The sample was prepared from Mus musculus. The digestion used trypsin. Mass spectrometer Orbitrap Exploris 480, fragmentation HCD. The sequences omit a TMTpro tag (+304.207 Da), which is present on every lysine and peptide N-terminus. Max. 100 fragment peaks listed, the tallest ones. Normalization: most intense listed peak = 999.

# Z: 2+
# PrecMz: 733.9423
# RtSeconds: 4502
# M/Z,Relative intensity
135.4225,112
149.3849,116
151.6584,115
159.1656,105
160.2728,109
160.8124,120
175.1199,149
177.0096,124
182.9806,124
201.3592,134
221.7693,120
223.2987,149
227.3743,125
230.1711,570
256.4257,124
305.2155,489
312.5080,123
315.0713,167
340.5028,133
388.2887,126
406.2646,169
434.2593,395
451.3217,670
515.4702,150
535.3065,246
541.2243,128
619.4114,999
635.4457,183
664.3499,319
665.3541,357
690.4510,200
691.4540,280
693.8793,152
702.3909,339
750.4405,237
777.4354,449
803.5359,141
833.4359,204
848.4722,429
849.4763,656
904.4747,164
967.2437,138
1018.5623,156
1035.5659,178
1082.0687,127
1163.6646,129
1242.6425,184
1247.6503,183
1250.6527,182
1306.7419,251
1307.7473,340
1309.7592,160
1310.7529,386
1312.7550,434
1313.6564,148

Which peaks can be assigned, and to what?
451.3217 = y1; 619.4114 = y3; 690.4510 = y4; 803.5359 = y5; 434.2593 = b1; 535.3065 = b2; 664.3499 = b3; 777.4354 = b4; 848.4722 = b5; 406.2646 = a1; 305.2155 = intact tag

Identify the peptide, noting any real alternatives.
ETELAPAK
Probability: 99%
Next best: none in contention